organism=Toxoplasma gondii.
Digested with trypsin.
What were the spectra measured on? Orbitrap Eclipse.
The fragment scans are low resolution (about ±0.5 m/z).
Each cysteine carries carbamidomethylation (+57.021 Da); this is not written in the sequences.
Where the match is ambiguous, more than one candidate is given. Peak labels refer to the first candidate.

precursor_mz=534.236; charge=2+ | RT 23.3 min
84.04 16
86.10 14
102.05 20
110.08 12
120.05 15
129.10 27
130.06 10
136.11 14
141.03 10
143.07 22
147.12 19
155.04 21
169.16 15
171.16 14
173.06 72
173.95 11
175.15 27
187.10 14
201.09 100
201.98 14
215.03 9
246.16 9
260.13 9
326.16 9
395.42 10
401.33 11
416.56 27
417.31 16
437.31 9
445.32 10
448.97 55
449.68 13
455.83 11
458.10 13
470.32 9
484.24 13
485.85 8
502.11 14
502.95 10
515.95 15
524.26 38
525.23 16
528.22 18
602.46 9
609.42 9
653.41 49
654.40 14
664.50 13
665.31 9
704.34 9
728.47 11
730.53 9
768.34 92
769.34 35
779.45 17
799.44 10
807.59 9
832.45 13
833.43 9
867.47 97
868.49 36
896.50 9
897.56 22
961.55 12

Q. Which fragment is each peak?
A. 175.15 -> y(1) +R, 437.31 -> y(3) +FD, 524.26 -> y(4) +S, 653.41 -> y(5) +E, 768.34 -> y(6) +D, 867.47 -> y(7) +V, 201.09 -> b(2) +AE, 173.06 -> a(2), 120.05 -> imm(F), 654.40 -> y(5) M+1, 769.34 -> y(6) M+1, 868.49 -> y(7) M+1

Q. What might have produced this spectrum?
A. AEVDESFDR
ID confidence: almost certain

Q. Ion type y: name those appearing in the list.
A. y1, y3, y4, y5, y6 and y7.

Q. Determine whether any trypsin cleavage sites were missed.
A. Count: 0.

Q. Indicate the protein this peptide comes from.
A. ATP-dependent metallopeptidase HflB subfamily protein (TGME49_300020, S8ET60), residues 680 to 688.